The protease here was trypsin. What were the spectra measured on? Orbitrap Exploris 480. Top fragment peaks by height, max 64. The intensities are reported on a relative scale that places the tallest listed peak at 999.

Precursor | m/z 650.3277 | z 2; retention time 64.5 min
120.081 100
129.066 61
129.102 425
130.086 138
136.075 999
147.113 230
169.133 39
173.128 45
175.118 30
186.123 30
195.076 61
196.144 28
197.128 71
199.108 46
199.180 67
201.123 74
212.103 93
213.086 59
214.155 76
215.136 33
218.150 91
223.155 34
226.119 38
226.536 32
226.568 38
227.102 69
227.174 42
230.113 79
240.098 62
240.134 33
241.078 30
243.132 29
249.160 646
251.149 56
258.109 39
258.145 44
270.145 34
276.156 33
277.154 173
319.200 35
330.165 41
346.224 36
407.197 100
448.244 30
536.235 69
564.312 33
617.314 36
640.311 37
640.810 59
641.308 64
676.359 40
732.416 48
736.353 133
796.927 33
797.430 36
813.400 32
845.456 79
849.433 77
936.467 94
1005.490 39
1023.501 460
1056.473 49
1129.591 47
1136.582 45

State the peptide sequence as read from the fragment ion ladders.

The 2+ precursor at m/z 650.3277 corresponds to a neutral mass of 1298.641 Da.

y series | from C-terminus | start H2O + H+ (19.018):
y1 147.113: +128.095 = K
y2 276.156: +129.043 = E
y3 407.197: +131.041 = M
y4 536.235: +129.038 = E
y6 736.353: +200.118 = a gap that may be L/I + S, or T + V (this step gives no order)
y7 849.433: +113.080 = L/I
y8 936.467: +87.034 = S
y9 1023.501: +87.034 = S
y10 1136.582: +113.081 = L/I
What is left from the last y ion to MH+: 163.07 = Y

Partial sequence: YLSSL(200.118 Da)EMEK. Read L as L or I.

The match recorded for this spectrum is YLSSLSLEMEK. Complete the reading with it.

200.118: SL, 200.116 by calculation
Peptide mass: 1298.643 Da (calculated).

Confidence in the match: very strong
Fragment annotation: y1-H2O at 129.102 | y1-NH3 at 130.086 | imm. Y at 136.075 | y1 at 147.113 | int(LS-CO) at 173.128 | int(LS) at 201.123 | int(LE) at 243.132 | a2 at 249.160 | y2-H2O at 258.145 | y2 at 276.156 | b2 at 277.154 | int(SLE) at 330.165 | y3 at 407.197 | y4 at 536.235 | y6 at 736.353 | y7 at 849.433 | y8 at 936.467 | y9-H2O at 1005.490 | y9 at 1023.501 | y10 at 1136.582